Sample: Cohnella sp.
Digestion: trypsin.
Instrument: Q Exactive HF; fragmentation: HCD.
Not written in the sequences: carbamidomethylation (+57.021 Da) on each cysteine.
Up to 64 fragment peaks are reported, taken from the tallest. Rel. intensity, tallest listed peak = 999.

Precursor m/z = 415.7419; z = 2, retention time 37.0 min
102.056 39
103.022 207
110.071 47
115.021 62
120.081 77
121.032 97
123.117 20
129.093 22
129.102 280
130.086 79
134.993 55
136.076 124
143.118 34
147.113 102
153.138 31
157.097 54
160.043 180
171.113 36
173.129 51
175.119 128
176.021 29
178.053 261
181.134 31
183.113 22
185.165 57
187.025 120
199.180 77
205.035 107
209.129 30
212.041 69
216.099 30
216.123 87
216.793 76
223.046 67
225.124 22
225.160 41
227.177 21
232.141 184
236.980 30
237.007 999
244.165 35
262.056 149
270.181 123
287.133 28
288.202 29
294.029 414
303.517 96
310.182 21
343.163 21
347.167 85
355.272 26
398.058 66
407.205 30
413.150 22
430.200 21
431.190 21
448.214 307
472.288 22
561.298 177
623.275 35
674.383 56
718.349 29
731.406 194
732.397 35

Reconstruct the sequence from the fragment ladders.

The precursor m/z of 415.7419 at charge 2+ translates to a neutral mass of 829.469 Da.

y ions in order from the C-terminus, measured from water plus a proton (19.018):
y1 175.119: +156.101 = R
y2 232.141: +57.022 = G
y3 347.167: +115.026 = D
y4 448.214: +101.047 = T
y5 561.298: +113.084 = L/I
y6 674.383: +113.085 = L/I
y7 731.406: +57.023 = G
Gap between the last y ion and the whole peptide (MH+): 99.07 = V

b series, reading in from the N-terminus, initial value a proton (1.007):
b? 157.097: +156.090 = tentatively R, or G + V, order unknown
b? 270.181: +113.084 = L/I

The sequence assigned to this spectrum is VGLITDGR, and its computed mass is 829.466 Da. The ladders do not distinguish L from I.

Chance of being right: 99%
Fragment matches: a2 129.102, b2 157.097, y1 175.119, y4-NH3^2 216.099, y2 232.141, b3 270.181, y3 347.167, y4-H2O 430.200, y4-NH3 431.190, y4 448.214, y5 561.298, y6 674.383, y7 731.406